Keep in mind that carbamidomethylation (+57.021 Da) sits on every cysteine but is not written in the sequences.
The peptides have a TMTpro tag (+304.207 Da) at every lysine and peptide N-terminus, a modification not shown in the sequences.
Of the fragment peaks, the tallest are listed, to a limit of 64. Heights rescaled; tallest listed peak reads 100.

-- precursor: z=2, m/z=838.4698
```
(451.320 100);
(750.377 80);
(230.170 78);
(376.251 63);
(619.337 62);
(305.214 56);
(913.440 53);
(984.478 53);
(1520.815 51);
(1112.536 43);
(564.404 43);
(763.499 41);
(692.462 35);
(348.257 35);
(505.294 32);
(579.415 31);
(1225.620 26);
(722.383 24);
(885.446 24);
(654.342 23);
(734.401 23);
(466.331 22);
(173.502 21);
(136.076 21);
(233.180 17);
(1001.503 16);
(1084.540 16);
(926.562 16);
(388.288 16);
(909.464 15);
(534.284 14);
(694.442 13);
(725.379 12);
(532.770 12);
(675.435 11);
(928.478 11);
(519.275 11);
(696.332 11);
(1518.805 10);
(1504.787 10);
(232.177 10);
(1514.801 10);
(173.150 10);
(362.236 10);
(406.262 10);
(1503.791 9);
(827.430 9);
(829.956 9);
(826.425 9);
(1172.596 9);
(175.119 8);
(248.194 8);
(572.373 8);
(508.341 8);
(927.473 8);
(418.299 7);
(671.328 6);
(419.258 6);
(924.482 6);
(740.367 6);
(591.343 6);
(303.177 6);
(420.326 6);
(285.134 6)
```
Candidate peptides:
1. AENMYAQIK, 0.99
Chemical formula: C62[13C]14H124N14[15N]4O21S
Mass error: -0.6 ppm
Share of listed intensity explained: 59%
Protein: Microtubule-actin cross-linking factor 1 (Macf1, D3ZHV2)
Location: 3907-3915
Observed mass: 1674.925 Da
Order not shown by the fragments: none
Assignments:
```
(451.320 100) [y1];
(750.377 80) [b4];
(230.170 78) [n/a];
(376.251 63) [b1];
(619.337 62) [b3];
(305.214 56) [whole tag];
(913.440 53) [b5];
(984.478 53) [b6];
(1520.815 51) [n/a];
(1112.536 43) [b7];
(564.404 43) [y2];
(763.499 41) [y4];
(692.462 35) [y3];
(348.257 35) [a1];
(505.294 32) [b2];
(579.415 31) [n/a];
(1225.620 26) [b8];
(722.383 24) [a4];
(885.446 24) [a5];
(654.342 23) [n/a];
(734.401 23) [n/a];
(466.331 22) [n/a];
(173.502 21) [n/a];
(136.076 21) [immonium Y];
(233.180 17) [n/a];
(1001.503 16) [n/a];
(1084.540 16) [a7];
(926.562 16) [y5];
(388.288 16) [n/a];
(909.464 15) [n/a];
(534.284 14) [n/a];
(694.442 13) [n/a];
(725.379 12) [n/a];
(532.770 12) [n/a];
(675.435 11) [y3-NH3];
(928.478 11) [n/a];
(519.275 11) [n/a];
(696.332 11) [n/a];
(1518.805 10) [n/a];
(1504.787 10) [n/a];
(232.177 10) [n/a];
(1514.801 10) [n/a];
(173.150 10) [n/a];
(362.236 10) [n/a];
(406.262 10) [n/a];
(1503.791 9) [n/a];
(827.430 9) [n/a];
(829.956 9) [parent-NH3^2];
(826.425 9) [n/a];
(1172.596 9) [n/a];
(175.119 8) [n/a];
(248.194 8) [n/a];
(572.373 8) [n/a];
(508.341 8) [n/a];
(927.473 8) [n/a];
(418.299 7) [n/a];
(671.328 6) [n/a];
(419.258 6) [n/a];
(924.482 6) [n/a];
(740.367 6) [n/a];
(591.343 6) [a3];
(303.177 6) [n/a];
(420.326 6) [n/a];
(285.134 6) [n/a]
```

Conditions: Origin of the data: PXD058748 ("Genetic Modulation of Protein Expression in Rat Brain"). Organism of origin: Rattus norvegicus. Sample conditions: material: whole brain. The digest was prepared with trypsin. Precursors were fragmented using HCD; instrument: Orbitrap Fusion.